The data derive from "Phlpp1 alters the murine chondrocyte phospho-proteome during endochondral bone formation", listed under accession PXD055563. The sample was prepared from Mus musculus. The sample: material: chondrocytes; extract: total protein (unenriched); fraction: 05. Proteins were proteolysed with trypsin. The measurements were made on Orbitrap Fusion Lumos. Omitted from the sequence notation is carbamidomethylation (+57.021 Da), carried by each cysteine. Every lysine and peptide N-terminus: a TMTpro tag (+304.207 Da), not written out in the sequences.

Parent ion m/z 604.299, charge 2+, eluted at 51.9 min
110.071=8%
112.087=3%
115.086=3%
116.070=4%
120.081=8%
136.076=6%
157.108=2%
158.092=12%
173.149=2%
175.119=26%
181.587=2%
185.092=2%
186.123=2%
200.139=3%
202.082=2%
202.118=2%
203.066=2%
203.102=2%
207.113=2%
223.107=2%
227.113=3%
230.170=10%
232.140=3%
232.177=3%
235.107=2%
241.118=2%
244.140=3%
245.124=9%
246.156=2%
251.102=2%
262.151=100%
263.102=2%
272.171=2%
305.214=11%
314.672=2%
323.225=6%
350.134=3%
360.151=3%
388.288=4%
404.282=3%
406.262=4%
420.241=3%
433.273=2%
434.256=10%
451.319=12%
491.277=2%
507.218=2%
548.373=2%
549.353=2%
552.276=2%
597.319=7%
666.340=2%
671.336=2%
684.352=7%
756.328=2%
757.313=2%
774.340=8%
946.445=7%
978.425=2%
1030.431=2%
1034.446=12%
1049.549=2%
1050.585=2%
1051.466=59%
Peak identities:
262.151	y2
175.119	y1
158.092	y1-NH3
305.214	intact tag
434.256	b1
245.124	y2-NH3
774.340	y6
120.081	immonium F
946.445	b5
684.352	b3
597.319	b2
136.076	immonium Y
406.262	a1
244.140	y2-H2O
350.134	SFD internal
112.087	immonium R-NH3
360.151	y3-NH3
666.340	b3-H2O
207.113	SF-CO internal
251.102	YS internal
263.102	FD internal
235.107	SF internal
223.107	YS-CO internal
507.218	y4-NH3
757.313	y6-NH3
203.066	DS internal
157.108	y1-H2O
756.328	y6-H2O
Candidate: EYSFDSR (99%)
Calculated monoisotopic mass: 1206.5842 Da | Intensity explained: 58% | Bonds covered: 5 of 6 | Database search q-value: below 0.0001 | Protein: Clustered mitochondria protein homolog (Cluh, Q5SW19) | Residues: 947-953 | Residues the ladder does not order: F4-D5